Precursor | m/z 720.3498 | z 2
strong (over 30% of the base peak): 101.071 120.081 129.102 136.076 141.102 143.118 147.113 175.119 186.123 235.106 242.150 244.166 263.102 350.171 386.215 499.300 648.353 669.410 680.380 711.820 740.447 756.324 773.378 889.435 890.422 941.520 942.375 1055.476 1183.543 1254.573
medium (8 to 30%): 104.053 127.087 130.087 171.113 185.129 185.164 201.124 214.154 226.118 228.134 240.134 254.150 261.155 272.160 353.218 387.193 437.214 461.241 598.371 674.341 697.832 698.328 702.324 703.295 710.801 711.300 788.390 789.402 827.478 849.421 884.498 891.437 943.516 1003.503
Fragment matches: 175.119 -> y1, 437.214 -> y3, 756.324 -> y6, 1055.476 -> y9, 1183.543 -> y10, 1254.573 -> y11, 1003.503 -> b9, 240.134 -> b2-NH3, 101.071 -> imm(Q), 120.081 -> imm(F)
Best match: K(cam)AQLGEGFDFDR
Probability: 65%
Runners-up: (cam)-KAQLGEGFDFDR 25%
Positional isomers that this scan does not fully resolve.
Neutral mass: 1438.685 Da

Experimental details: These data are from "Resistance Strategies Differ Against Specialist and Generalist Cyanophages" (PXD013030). The sample: organism: Synechococcus; treatment: uninfected. The digesting enzyme was trypsin. Spectra from Q Exactive, fragmentation method HCD.